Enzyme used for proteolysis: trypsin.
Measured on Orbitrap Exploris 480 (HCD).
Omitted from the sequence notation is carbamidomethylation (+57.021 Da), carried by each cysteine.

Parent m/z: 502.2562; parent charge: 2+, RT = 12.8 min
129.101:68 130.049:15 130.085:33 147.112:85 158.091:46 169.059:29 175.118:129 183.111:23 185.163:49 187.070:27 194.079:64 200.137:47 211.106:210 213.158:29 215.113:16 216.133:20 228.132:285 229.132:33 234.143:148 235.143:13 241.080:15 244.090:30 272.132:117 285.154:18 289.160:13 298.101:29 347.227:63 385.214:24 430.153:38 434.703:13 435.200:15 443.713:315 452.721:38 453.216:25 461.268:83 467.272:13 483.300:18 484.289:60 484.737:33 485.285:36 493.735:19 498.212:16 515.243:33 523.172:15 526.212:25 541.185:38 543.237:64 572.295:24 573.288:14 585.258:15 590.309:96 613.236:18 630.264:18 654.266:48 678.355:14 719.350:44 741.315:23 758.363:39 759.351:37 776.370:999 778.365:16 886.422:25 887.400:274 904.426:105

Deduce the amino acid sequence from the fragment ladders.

Neutral precursor mass: 1002.498 Da, from m/z 502.2562 at charge 2+.

The y series goes from the C-terminus, and its starting value is water plus a proton (19.018):
y1 147.112: +128.094 = K
y2 234.143: +87.031 = S
y3 347.227: +113.084 = L/I
y4 461.268: +114.041 = N
y5 590.309: +129.041 = E
y6 719.350: +129.041 = E
y7 776.370: +57.020 = G
y8 904.426: +128.056 = Q
MH+ minus the last y ion: 99.08 = V

Reading the b ions from the N-terminus, with a proton (1.007) as the start:
b2 228.132: +227.125 = a gap, perhaps A + R, or L/I + N, or Q + V
b3 285.154: +57.022 = G
b5 543.237: +258.083 = perhaps E + E

The match is the peptide VQGEENLSK. Its calculated mass is 1002.498 Da. The steps do not tell L from I, so the letters chosen there are not shown by the ladders.

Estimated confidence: confident
Annotated peaks: 776.37 (y7) | 443.71 (y8-18^2) | 228.13 (b2) | 887.40 (y8-17) | 211.11 (b2-17) | 234.14 (y2) | 904.43 (y8) | 590.31 (y5) | 147.11 (y1) | 461.27 (y4) | 129.10 (y1-18) | 543.24 (b5) | 347.23 (y3) | 200.14 (a2) | 719.35 (y6) | 758.36 (y7-18) | 452.72 (y8^2) | 430.15 (int. GEEN) | 759.35 (y7-17) | 130.09 (y1-17) | 515.24 (a5) | 244.09 (int. EN) | 169.06 (int. GE-18) | 187.07 (int. GE) | 886.42 (y8-18) | 526.21 (b5-17) | 572.30 (y5-18) | 216.13 (y2-18) | 493.74 (precursor-17^2) | 285.15 (b3) | 573.29 (y5-17)